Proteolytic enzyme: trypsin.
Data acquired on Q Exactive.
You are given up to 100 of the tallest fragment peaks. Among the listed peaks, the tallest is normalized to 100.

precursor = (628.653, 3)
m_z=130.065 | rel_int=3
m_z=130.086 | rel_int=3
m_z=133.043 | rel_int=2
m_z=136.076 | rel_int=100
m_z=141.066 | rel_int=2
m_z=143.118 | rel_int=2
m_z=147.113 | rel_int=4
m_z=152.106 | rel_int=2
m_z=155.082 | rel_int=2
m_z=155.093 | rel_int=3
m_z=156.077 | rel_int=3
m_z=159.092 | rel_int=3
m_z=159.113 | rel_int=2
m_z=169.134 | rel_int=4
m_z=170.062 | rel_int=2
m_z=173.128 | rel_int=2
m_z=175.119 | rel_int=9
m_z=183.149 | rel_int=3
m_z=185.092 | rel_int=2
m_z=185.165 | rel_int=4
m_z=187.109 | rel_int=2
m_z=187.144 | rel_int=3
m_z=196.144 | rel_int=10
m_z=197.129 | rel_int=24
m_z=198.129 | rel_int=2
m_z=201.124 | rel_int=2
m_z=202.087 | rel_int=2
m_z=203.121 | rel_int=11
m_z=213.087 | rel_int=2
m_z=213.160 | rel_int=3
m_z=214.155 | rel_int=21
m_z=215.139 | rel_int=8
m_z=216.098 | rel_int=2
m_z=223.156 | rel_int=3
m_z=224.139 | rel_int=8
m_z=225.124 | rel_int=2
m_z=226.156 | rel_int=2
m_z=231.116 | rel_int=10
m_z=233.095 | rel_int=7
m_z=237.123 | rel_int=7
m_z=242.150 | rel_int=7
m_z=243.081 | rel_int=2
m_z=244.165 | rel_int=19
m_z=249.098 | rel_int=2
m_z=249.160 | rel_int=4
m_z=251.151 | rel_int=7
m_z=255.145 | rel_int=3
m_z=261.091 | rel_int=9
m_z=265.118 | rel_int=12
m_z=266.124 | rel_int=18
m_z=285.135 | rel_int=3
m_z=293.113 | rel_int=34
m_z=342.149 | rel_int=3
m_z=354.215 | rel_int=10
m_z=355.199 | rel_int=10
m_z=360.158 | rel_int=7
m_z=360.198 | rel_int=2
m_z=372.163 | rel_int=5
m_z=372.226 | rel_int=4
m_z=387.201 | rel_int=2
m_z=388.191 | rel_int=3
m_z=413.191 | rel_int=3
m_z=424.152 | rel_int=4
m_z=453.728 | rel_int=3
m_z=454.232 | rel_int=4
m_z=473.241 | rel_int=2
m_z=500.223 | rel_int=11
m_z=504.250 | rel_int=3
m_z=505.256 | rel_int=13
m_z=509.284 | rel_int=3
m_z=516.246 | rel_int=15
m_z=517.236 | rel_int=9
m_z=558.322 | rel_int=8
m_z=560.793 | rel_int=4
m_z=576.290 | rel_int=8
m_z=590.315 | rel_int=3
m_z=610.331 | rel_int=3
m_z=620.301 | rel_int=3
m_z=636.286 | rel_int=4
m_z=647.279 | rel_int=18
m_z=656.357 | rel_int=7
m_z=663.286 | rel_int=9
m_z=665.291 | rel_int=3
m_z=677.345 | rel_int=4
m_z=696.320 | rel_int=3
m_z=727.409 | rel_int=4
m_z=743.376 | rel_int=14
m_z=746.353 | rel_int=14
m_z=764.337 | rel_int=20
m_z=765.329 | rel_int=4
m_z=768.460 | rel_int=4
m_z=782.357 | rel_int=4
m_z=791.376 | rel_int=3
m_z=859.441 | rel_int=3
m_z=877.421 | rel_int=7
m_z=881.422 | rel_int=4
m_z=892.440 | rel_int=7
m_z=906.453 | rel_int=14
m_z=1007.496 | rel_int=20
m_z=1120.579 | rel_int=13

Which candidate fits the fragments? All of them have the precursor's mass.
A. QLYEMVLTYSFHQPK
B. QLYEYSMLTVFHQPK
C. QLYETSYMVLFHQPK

A, that is, QLYEMVLTYSFHQPK.

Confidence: 99%
Fragment matches: y1-NH3 130.09, immonium Y 136.08, y1 147.11, int. VL-CO 185.17, int. LT-CO 187.14, int. LT-H2O 197.13, int. MV-CO 203.12, int. VL 213.16, a2 214.16, int. LT 215.14, b2-H2O 224.14, b2-NH3 225.12, y2-H2O 226.16, int. MV 231.12, int. EM-CO 233.10, int. TY-CO 237.12, b2 242.15, int. EM-H2O 243.08, y2 244.17, y4 2+ 255.15, int. EM 261.09, int. TY 265.12, int. HQ 266.12, int. FH 285.14, int. YE 293.11, int. EMV-H2O 342.15, y3-H2O 354.22, y3-NH3 355.20, int. EMV 360.16, y3 372.23, b3-H2O 387.20, b3-NH3 388.19, int. FHQ 413.19, int. YEM 424.15, y7 2+ 453.73, int. EMVL 473.24, int. SFHQ 500.22, y8 2+ 504.25, y4 509.28, b4-H2O 516.25, b4-NH3 517.24, y9 2+ 560.79, y10 2+ 610.33, b5-H2O 647.28, y5 656.36, b5 665.29, y6 743.38, b6-H2O 746.35, b7-H2O 859.44, y7 906.45, y8 1007.50, y9 1120.58